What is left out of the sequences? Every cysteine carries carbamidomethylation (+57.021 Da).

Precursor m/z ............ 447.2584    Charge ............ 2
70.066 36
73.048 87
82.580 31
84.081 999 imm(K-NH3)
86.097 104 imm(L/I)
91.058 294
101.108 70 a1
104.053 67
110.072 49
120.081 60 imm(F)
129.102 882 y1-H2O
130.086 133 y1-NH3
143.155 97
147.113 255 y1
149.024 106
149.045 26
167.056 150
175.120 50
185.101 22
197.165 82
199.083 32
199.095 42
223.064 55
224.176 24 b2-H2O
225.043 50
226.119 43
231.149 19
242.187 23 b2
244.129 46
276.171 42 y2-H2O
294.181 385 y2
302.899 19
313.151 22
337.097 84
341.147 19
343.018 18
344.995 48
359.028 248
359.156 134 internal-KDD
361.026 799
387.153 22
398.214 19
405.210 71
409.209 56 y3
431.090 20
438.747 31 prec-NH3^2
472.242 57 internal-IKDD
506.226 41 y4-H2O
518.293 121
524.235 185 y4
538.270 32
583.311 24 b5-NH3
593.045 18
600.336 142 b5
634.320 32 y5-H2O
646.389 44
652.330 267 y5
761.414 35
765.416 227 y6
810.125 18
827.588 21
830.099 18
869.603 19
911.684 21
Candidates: {"KIKDDFK": "99%"}
Elemental formula: C41H68N10O12; Calculated mass: 892.5018 Da; Error: +0.5 ppm; Intensity explained: 57%; Cleavages seen: 6 of 6; Order not shown by the fragments: none

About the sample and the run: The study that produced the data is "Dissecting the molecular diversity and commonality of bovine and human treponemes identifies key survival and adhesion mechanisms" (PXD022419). The sample: organism: Treponema phagedenis; material: cell pellet. The enzyme used for digestion was trypsin. Analysis was carried out on Q Exactive.